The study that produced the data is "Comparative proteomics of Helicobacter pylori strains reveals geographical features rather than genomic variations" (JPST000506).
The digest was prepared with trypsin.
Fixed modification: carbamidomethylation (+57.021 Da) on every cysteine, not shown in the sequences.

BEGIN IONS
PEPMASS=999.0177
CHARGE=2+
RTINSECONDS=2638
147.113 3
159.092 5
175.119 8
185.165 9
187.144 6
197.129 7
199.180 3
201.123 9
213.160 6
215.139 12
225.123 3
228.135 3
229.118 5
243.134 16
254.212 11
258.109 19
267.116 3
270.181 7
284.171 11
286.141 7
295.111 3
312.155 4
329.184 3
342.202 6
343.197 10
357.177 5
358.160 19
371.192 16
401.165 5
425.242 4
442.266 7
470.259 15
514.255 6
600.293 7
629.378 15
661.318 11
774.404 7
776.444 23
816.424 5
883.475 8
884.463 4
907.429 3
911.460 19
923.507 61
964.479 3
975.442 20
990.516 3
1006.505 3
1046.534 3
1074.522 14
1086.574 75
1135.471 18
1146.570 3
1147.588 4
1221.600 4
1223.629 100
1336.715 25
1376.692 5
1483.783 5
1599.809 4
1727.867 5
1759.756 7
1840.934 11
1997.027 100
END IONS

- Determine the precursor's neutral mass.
  Result 1996.021 Da; calc: (m/z − 1.00728) × 2.

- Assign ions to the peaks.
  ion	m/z
y1 +R	175.119
y6	629.378
y7 +F	776.444
y8 +F	923.507
y9 +Y	1086.574
y10 +H	1223.629
y11 +L	1336.715
y12 +F	1483.783
y14 +ED	1727.867
y15 +I	1840.934
b3 +GVI	270.181
b5 +ED	514.255
b6 +F	661.318
b7 +L	774.404
b8 +H	911.460
b9 +Y	1074.522
b10 +F	1221.600
a9	1046.534
p	1997.027
int VI-28	185.165
int VI	213.160
int IE-28	215.139
int IE-18	225.123
int VQ	228.135
int IE	243.134
int VIE	342.202
int IED	358.160

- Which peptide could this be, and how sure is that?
  GVIEDFLHYFFGGVQLR (0.99)

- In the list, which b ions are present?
  b3, b5, b6, b7, b8, b9 and b10.

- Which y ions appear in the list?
  y1, y6, y7, y8, y9, y10, y11, y12, y14 and y15.

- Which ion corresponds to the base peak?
  The peak at m/z 1223.629 is the ion y10, which here means the last 10 residues (HYFFGGVQLR), charge 1+.

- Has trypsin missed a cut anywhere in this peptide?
  There are none.